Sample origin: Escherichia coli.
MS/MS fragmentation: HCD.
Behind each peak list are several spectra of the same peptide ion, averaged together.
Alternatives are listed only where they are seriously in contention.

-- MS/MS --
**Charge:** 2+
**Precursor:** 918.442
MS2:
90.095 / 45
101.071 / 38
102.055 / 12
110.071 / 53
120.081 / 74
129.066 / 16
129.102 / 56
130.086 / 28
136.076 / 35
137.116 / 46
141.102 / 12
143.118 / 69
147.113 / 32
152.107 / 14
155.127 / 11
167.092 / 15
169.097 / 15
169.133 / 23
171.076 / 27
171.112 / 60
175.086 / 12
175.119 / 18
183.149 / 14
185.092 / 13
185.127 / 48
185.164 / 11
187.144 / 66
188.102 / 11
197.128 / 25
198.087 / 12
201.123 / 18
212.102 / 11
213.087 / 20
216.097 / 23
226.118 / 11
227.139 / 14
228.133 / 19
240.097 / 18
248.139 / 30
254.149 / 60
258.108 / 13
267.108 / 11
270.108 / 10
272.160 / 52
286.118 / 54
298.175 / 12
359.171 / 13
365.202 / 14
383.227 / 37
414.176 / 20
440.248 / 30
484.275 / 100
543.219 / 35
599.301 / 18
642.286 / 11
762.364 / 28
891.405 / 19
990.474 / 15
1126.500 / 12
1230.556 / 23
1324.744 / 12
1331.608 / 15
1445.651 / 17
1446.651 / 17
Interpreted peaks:
m/z 171.112: b2 +GI
m/z 272.160: b3 +T
m/z 254.149: b3-H2O
m/z 143.118: a2
m/z 102.055: imm E
m/z 110.071: imm H
m/z 136.076: imm Y
Assignment: GITINTSH(+15.99)VEYDTPTR(+15.99) - tentative; alternatively GITINTSHVEYDTP(+15.99)TR(+15.99) - speculative